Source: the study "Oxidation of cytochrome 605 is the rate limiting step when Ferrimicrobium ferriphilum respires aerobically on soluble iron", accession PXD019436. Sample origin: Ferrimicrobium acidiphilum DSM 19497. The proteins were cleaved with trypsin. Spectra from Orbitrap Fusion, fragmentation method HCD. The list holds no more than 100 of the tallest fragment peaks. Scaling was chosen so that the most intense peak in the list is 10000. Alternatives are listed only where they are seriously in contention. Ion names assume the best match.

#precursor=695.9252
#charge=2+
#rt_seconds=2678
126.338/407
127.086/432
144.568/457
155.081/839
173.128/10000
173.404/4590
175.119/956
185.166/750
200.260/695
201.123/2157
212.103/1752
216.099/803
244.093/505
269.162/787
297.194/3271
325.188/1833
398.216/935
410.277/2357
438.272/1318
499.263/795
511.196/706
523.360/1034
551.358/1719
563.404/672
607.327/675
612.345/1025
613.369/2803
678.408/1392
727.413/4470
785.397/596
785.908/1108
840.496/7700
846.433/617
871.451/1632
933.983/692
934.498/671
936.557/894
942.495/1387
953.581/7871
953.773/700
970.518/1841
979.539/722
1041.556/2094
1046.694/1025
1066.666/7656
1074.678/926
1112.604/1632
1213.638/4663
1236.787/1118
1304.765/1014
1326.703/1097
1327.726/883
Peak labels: {"y1 +R": 175.119, "y5": 613.369, "y6 +N": 727.413, "y7 +I": 840.496, "y8 +L": 953.581, "y9 +L": 1066.666, "b2 +GP": 155.081, "b3 +G": 212.103, "b4 +L": 325.188, "b5 +L": 438.272, "b6 +L": 551.358, "y8-NH3": 936.557, "a2": 127.086, "a4": 297.194, "a5": 410.277, "a6": 523.360}
Peptide: GPGLLLINPIIDR
Confidence: 99%
Modified residues: none; Matched intensity: 48%; Bonds covered: 8 of 12; From protein: Modulator of FtsH protease HflC (hflC, A0A0D8FW60); Organism: Ferrimicrobium acidiphilum; Observed mass: 1389.836 Da; Order taken from the database: G1-P2, P9-D12